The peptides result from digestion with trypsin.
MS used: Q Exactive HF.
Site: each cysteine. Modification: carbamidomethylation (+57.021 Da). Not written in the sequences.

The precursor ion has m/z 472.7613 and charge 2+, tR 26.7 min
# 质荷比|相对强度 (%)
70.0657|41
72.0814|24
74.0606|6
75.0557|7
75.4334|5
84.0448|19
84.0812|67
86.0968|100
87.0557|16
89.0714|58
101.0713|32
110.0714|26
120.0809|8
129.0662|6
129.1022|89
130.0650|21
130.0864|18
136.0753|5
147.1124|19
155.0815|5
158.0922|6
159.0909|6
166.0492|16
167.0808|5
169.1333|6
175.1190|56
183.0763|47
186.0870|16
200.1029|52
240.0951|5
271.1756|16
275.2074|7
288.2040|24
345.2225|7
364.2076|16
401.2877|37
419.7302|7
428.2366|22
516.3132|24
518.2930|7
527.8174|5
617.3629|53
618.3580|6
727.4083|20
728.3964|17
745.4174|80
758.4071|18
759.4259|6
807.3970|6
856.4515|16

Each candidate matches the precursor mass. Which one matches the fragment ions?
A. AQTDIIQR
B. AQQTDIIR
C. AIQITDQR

B = AQQTDIIR.

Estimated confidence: 99%
Marked peaks: 86.0968: imm. L/I, 745.4174: y6, 175.1190: y1, 617.3629: y5, 200.1029: b2, 183.0763: b2-NH3, 401.2877: y3, 101.0713: imm. Q, 516.3132: y4, 288.2040: y2, 428.2366: y7-H2O++, 727.4083: y6-H2O, 84.0448: imm. Q-NH3, 728.3964: y6-NH3, 856.4515: y7-NH3, 364.2076: y6-H2O++, 271.1756: y2-NH3, 158.0922: y1-NH3, 74.0606: imm. T